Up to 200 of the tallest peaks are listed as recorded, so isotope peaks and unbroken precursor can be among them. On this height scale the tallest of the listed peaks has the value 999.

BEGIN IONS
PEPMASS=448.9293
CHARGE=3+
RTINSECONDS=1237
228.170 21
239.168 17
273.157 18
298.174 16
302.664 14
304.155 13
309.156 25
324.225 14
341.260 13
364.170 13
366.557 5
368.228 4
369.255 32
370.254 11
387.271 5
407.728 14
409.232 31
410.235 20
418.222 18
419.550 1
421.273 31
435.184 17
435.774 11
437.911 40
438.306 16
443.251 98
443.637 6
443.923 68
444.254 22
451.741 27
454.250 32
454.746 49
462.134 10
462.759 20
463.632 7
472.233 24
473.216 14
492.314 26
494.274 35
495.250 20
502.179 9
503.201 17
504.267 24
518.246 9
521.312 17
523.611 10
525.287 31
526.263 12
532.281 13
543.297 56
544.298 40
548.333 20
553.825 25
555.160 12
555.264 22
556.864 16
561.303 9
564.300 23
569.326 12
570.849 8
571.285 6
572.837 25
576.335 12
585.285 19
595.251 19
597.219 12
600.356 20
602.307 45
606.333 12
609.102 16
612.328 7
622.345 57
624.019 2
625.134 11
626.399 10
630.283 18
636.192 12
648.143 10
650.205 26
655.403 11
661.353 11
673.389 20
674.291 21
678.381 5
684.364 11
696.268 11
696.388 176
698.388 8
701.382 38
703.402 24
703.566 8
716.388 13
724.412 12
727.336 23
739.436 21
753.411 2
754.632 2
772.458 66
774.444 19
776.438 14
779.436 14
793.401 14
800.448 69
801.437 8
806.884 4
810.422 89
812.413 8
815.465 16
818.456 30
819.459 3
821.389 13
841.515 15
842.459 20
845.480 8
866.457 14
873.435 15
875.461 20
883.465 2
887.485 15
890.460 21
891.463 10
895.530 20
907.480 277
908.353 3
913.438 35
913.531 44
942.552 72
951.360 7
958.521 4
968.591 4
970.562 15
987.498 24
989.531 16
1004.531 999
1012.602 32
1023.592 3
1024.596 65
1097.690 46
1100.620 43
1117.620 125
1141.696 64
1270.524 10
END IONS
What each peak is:
228.170,b2
304.155,y2
309.156,int PPN
324.225,b3-NH3
341.260,b3
421.273,b4-NH3
438.306,b4
443.251,p-NH3^3
454.250,y7^2
462.759,b8-H2O^2
494.274,y8-NH3^2
521.312,b9^2
570.849,b10^2
602.307,int PPNHR
696.388,y5
701.382,int PPNHRV
703.402,int PNHRVV
793.401,y6-NH3
810.422,y6
890.460,y7-NH3
891.463,y7-NH3 iso1
907.480,y7
942.552,b8
987.498,y8-NH3
1004.531,y8
1023.592,b9-H2O
1024.596,b9-NH3
1100.620,y9-NH3
1117.620,y9
Potential peptides:
1. KVLPPNHRVVW (firm, 99%)
Modified residues: none
Matched intensity: 53%
Protein match: Guanine nucleotide exchange factor VAV2 (VAV2, P52735)
Location: 15-25
Species: Homo sapiens
Precursor neutral mass: 1343.766 Da
Stretches of unproven order: K1-V2, H7-R8

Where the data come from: Sample organism: Homo sapiens. Experimental condition: material: pleural effusion cells; clinical group: epithelioid malignant pleural mesothelioma; extract: HLA class I peptides (W6/32 immunoprecipitation). The workflow contained no protease digestion step. MS used: Bruker Daltonics timsTOF series.